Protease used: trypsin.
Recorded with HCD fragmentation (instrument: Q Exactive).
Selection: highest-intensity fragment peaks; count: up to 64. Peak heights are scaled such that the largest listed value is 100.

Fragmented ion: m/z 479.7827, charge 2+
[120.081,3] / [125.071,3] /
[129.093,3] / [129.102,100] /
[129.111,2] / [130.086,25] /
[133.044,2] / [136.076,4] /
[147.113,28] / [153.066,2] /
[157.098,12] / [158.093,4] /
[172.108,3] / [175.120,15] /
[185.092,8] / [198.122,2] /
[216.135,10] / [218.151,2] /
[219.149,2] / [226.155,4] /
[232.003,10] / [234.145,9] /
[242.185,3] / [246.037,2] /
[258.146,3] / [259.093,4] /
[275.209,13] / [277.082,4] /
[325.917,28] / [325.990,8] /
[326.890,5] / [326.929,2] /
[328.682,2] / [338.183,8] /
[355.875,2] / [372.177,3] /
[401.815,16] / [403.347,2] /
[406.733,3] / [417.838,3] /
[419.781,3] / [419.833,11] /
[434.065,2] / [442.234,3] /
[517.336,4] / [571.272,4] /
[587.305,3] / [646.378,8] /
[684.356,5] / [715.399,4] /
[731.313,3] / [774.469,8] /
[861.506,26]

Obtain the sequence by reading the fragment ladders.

With a charge of 2+, the precursor at m/z 479.7827 amounts to 957.551 Da as a neutral molecule.

The y ladder begins at 19.018 (water plus a proton) and is read from the C-terminus:
y1 147.113: +128.095 = K
y2 275.209: +128.096 = K
y4 517.336: +242.127 = perhaps E + L/I, or K + N (order unknown)
y5 646.378: +129.042 = E
Remaining mass between the last y ion and MH+: 312.18 = a gap, left open

b series, N-terminal end first, starting from the mass of a proton (1.007):
b2 216.135: +215.128 = perhaps K + S (order unknown)
b4 442.234: +226.099 = perhaps E + P (order unknown)
b5 571.272: +129.038 = E
b6 684.356: +113.084 = L/I
From the last b ion to the whole peptide (MH+, less water): 256.19 = a gap consistent with K + K

Between the cleavages of b 216.135 and y 646.378, by the precursor mass: 97.05 = P

Partial sequence: <215.128>PEELKK. Mass does not tell L from I, so L stands for either.

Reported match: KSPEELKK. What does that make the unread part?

215.128: KS, 215.127 by calculation
Peptide mass: 957.549 Da (calculated).

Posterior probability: 0.99
Peak annotations: 147.113 y1, 275.209 y2, 517.336 y4, 646.378 y5, 216.135 b2, 442.234 b4, 571.272 b5, 684.356 b6, 406.733 b7(2+), 129.102 y1-H2O, 130.086 y1-NH3, 198.122 b2-H2O, 372.177 int EEL